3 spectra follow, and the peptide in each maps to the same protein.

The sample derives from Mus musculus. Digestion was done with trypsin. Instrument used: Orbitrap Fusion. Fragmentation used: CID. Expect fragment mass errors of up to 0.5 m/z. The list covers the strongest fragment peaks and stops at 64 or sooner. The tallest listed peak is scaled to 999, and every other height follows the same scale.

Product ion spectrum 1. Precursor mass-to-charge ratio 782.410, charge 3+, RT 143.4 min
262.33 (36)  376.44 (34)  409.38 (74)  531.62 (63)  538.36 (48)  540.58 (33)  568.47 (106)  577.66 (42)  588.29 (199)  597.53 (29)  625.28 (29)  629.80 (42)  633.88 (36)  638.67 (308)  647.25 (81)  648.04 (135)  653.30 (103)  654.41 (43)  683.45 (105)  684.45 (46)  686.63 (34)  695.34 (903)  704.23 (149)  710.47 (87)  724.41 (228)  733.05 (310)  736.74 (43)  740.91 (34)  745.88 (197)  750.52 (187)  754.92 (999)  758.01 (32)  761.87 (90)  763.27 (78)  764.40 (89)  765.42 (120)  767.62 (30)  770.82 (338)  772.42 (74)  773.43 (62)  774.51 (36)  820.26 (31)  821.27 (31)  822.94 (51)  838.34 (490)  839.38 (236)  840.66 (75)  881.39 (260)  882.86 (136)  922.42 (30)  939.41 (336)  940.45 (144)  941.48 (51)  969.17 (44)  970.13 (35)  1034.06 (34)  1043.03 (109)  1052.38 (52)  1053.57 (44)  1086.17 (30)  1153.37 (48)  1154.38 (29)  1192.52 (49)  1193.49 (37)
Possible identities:
1. (tmt)-PAGIDPTPTLTLTGQDEFSR (prob. 99%)
Ions assigned:
| m/z | ion |
|---|---|
| 538.36 | y4 |
| 568.47 | b4 or y10-H2O++ |
| 588.29 | b10-H2O++ or b10-NH3++ |
| 633.88 | y11++ |
| 638.67 | b11-H2O++ |
| 647.25 | b11++ |
| 653.30 | y5 |
| 654.41 | y5 isotope |
| 683.45 | b5 |
| 704.23 | b12++ |
| 733.05 | y13++ |
| 745.88 | b13-H2O++ or b13-NH3++ |
| 754.92 | b13++ |
| 764.40 | y6-NH3 |
| 820.26 | y7-H2O |
| 822.94 | y15-H2O++ |
| 838.34 | y7 |
| 839.38 | y7 isotope |
| 881.39 | b7 or y16-NH3++ |
| 922.42 | y8-NH3 |
| 939.41 | y8 |
| 940.45 | y8 isotope |
| 969.17 | b17++ |
| 1043.03 | b18++ |
| 1086.17 | b19++ |

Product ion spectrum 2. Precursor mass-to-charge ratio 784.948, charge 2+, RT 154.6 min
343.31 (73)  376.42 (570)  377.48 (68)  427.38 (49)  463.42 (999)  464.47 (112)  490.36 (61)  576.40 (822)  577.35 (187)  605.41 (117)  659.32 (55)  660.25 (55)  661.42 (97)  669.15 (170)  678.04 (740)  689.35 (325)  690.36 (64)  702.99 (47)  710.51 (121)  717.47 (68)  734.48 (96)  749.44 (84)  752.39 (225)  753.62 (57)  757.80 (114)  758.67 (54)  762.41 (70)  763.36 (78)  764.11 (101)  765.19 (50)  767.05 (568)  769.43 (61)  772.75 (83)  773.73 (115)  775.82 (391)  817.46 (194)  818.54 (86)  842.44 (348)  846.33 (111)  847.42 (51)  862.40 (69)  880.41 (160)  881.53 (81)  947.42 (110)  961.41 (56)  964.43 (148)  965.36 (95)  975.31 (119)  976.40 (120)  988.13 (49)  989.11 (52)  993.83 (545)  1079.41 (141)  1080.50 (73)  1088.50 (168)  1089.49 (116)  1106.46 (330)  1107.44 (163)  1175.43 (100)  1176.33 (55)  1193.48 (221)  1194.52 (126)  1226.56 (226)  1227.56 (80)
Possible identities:
1. TIQFDFQILSK(tmt) (prob. 99%)
Ions assigned:
| m/z | ion |
|---|---|
| 343.31 | b3 |
| 376.42 | y1 |
| 377.48 | y1 isotope |
| 463.42 | y2 |
| 464.47 | y2 isotope |
| 490.36 | b4 |
| 576.40 | y3 |
| 577.35 | y3 isotope |
| 678.04 | y9++ |
| 689.35 | y4 |
| 690.36 | y4 isotope |
| 734.48 | y10++ or b6-H2O |
| 752.39 | b6 |
| 775.82 | prec-H2O++ |
| 817.46 | y5 |
| 818.54 | y5 isotope |
| 862.40 | b7-H2O |
| 880.41 | b7 |
| 881.53 | b7 isotope |
| 947.42 | y6-NH3 |
| 964.43 | y6 |
| 965.36 | y6 isotope |
| 975.31 | b8-H2O |
| 976.40 | b8-NH3 |
| 1079.41 | y7 |
| 1080.50 | y7 isotope |
| 1088.50 | b9-H2O |
| 1106.46 | b9 |
| 1107.44 | b9 isotope |
| 1175.43 | b10-H2O |
| 1176.33 | b10-H2O isotope |
| 1193.48 | b10 |
| 1194.52 | b10 isotope |
| 1226.56 | y8 |
| 1227.56 | y8 isotope |

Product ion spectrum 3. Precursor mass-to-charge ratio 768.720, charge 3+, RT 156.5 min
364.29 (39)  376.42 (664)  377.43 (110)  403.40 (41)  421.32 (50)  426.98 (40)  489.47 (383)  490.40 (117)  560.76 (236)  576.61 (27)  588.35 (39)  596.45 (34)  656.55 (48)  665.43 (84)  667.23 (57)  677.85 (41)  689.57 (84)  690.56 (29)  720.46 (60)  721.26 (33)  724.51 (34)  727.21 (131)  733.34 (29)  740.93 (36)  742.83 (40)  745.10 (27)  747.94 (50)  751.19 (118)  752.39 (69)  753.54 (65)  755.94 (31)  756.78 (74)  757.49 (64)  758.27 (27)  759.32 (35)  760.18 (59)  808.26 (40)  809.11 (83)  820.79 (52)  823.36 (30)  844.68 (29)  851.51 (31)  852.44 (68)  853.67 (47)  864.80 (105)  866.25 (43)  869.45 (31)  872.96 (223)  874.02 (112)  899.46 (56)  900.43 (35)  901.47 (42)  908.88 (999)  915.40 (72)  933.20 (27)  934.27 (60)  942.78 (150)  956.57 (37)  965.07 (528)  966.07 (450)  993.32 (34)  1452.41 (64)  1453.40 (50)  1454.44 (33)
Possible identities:
1. EYQPFSLQC(cam)EAVYEALK(tmt) (prob. 99%)
Ions assigned:
| m/z | ion |
|---|---|
| 376.42 | y1 |
| 377.43 | y1 isotope |
| 421.32 | b3 |
| 426.98 | y5++ |
| 489.47 | y2 |
| 490.40 | y2 isotope |
| 576.61 | y8++ |
| 656.55 | y9++ |
| 665.43 | b5 |
| 689.57 | y4 |
| 690.56 | y4 isotope |
| 720.46 | y10++ |
| 727.21 | b12++ |
| 820.79 | y12++ |
| 872.96 | b14++ |
| 899.46 | b15-H2O++ |
| 908.88 | b15++ |
| 942.78 | y14++ |
| 965.07 | b16++ |

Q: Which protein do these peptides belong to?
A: Integrin alpha-5 (Itga5, P11688).

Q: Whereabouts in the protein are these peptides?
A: PAGIDPTPTLTLTGQDEFSR (375-394), TIQFDFQILSK (763-773), EYQPFSLQCEAVYEALK (953-969).

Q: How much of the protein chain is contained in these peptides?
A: Of 1053 residues, they cover 48 (5%).